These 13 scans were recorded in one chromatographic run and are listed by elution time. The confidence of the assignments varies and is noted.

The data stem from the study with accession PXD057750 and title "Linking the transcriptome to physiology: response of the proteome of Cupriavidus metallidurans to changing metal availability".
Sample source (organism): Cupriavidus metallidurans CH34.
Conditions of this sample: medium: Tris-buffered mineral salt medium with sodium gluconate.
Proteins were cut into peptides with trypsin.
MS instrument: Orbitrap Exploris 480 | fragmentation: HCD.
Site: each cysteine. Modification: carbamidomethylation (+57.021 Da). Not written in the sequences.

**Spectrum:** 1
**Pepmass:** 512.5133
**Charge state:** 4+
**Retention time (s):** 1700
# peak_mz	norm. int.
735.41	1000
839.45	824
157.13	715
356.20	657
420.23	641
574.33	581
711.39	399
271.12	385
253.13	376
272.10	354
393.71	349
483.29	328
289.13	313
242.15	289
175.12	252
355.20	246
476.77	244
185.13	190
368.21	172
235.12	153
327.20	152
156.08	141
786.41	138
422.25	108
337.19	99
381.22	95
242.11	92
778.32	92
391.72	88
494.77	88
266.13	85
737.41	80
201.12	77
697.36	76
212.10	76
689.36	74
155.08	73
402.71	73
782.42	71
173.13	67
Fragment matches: -
Candidates, best first: unknown

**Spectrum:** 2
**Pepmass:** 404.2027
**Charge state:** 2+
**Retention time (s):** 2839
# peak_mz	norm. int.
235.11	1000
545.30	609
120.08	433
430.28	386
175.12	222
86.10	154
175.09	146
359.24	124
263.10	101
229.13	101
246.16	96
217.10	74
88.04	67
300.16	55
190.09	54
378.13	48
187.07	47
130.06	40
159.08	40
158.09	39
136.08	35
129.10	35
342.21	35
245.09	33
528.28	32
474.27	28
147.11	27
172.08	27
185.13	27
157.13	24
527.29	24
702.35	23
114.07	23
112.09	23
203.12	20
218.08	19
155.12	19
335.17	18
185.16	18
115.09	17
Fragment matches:
235.11,a2+
545.30,y5+
120.08,imm. F
430.28,y4+
175.12,y1+
86.10,imm. L/I
359.24,y3+
263.10,b2+
229.13,y2-NH3+
246.16,y2+
88.04,a1+
300.16,int. DAL
378.13,b3+
187.07,int. DA
159.08,int. DA-CO
158.09,y1-NH3+
342.21,y3-NH3+
245.09,b2-H2O+
528.28,y5-NH3+
185.13,int. AL
157.13,int. AL-CO
527.29,y5-H2O+
112.09,imm. R-NH3
Candidates, best first:
- DFDALAR, probability 0.90

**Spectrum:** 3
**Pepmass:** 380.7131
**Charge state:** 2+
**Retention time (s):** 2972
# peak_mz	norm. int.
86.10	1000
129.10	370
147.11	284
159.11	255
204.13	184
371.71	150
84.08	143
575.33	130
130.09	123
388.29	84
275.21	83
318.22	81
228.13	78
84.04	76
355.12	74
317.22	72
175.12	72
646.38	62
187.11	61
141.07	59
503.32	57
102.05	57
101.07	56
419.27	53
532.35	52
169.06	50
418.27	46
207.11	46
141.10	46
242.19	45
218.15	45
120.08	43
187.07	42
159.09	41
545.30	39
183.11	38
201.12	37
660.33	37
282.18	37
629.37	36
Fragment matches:
86.10,imm. L/I
129.10,y1-H2O+
147.11,y1+
204.13,y2+
371.71,precursor-H2O++
84.08,imm. K-NH3
130.09,y1-NH3+
317.22,y3+
187.11,y2-NH3+
503.32,y5+
169.06,b2-H2O+
187.07,b2+
183.11,int. SL-H2O
201.12,int. SL
Candidates, best first:
- DAAVSLGK, probability 0.85

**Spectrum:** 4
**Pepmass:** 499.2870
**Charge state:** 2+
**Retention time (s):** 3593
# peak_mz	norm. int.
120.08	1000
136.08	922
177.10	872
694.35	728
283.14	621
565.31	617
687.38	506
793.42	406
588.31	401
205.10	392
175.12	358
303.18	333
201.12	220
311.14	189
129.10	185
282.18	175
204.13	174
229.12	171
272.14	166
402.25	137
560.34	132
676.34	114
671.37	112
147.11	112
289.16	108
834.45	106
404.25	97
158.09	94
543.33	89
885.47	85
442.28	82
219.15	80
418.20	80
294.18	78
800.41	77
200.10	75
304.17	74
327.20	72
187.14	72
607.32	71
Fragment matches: -
Candidates, best first: none found

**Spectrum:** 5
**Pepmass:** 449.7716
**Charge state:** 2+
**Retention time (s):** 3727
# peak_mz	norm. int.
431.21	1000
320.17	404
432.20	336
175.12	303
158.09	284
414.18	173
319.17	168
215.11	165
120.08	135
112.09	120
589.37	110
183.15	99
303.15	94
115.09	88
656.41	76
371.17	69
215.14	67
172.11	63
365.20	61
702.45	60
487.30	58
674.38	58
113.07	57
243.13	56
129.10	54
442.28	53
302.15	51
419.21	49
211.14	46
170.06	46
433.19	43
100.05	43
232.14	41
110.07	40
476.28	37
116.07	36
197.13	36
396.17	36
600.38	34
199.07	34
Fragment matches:
175.12,y1+
158.09,y1-NH3+
215.11,y2-NH3+
112.09,imm. R-NH3
656.41,y6+
215.14,a2+
243.13,b2+
442.28,y4+
232.14,y2+
Candidates, best first:
- IEITPLGR, probability 0.65

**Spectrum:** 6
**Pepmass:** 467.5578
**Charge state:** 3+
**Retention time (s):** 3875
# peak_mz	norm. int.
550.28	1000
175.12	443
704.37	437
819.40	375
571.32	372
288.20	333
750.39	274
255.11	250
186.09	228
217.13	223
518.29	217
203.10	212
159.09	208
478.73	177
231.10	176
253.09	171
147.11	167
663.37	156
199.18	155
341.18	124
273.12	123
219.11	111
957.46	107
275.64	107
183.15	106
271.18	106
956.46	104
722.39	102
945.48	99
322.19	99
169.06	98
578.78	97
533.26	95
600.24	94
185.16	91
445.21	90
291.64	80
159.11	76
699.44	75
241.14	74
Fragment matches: -
Candidates, best first: unknown

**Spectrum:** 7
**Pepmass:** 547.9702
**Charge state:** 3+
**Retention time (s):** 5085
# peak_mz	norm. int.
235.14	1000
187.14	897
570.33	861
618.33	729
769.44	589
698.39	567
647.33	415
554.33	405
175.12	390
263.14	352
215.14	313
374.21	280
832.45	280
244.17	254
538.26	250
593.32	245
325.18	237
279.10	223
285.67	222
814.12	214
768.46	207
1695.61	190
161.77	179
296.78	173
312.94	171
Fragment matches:
235.14,int. YV-CO
187.14,a2+
570.33,y5+
769.44,y8+
698.39,y7+
175.12,y1+
263.14,int. YV
215.14,b2+
374.21,y3+
593.32,b6-H2O+
285.67,y5++
Candidates, best first:
- TIEGPLYVAGAPVAQR, probability 0.90

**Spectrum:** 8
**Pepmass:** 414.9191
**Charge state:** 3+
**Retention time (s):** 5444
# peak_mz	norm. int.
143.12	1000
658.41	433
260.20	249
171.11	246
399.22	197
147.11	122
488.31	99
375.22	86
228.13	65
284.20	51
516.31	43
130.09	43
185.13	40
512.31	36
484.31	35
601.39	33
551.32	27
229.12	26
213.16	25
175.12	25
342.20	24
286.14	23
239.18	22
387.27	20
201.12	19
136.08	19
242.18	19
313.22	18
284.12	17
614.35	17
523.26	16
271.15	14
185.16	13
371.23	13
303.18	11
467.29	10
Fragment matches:
516.31,y4+
175.12,y1+
387.27,y3+
614.35,b6+
Candidates, best first:
- TGKLDVLELVR, probability 0.65
Probably co-isolated: GLGLLDIK, 2+, precursor 414.76. Ions: y1+ 147.11, b2+ 171.11, b3+ 228.13, y2+ 260.20, y3+ 375.22, y4+ 488.31, y5+ 601.39, y6+ 658.41

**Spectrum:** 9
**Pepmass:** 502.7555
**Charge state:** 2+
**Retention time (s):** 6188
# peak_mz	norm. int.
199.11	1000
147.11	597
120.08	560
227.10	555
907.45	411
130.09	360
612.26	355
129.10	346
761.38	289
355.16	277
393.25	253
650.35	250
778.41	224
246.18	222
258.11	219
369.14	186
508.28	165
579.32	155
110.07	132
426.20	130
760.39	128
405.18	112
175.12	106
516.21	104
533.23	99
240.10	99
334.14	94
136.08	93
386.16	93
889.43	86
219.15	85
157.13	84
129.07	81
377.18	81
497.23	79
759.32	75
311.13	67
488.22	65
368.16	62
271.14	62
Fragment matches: -
Candidates, best first: unassigned

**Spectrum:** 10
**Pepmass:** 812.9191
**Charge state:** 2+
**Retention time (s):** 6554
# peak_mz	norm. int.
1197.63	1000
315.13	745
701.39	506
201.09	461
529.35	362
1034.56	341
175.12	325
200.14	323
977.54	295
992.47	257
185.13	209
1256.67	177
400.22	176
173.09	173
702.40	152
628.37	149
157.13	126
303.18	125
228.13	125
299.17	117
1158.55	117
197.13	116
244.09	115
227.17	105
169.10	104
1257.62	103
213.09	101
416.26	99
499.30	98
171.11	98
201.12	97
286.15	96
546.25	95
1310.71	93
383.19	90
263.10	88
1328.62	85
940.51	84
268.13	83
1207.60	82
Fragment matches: -
Candidates, best first: unknown

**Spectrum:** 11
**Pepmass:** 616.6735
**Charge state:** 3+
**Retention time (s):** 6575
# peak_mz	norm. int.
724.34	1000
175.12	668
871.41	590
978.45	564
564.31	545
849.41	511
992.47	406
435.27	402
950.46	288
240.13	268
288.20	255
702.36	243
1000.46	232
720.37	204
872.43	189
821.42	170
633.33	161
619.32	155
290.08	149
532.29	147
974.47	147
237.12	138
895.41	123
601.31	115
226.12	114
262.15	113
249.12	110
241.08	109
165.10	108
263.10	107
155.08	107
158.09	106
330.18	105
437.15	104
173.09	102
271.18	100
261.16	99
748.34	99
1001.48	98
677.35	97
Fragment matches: -
Candidates, best first: no reliable match
Part of the spectrum fits: LRDFSTEEFCEFLR, 3+, precursor 616.96. Ions: y1+ 175.12, y2+ 288.20, y3+ 435.27, b4+ 532.29, y4+ 564.31, b5+ 619.32, b6+ 720.37, y5+ 724.34, b7+ 849.41, y6+ 871.41, b8+ 978.45, y7+ 1000.46

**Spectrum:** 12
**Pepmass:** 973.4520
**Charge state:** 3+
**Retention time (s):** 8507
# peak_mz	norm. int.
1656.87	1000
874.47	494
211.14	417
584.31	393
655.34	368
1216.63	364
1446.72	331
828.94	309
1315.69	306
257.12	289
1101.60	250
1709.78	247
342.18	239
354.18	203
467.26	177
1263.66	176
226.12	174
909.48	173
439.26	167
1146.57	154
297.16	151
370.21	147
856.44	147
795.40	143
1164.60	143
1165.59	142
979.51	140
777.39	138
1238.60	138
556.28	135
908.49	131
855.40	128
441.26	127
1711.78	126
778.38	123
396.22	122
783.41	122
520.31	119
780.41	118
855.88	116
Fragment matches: -
Candidates, best first: no peptide assigned

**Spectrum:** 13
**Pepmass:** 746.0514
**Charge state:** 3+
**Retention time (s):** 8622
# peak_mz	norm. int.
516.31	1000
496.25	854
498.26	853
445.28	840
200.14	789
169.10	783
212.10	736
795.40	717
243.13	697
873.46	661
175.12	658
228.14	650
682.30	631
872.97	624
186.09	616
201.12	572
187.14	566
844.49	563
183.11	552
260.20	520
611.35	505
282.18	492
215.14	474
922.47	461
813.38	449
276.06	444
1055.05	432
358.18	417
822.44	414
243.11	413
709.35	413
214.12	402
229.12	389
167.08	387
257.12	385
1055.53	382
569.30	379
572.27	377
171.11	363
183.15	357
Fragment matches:
496.25,y4+
795.40,y7+
243.13,b2+
175.12,y1+
215.14,a2+
813.38,y14++
358.18,int. PPY
572.27,int. PPYVD
Candidates, best first:
- LELLAAPPYVDCVIADYGTR, probability 0.60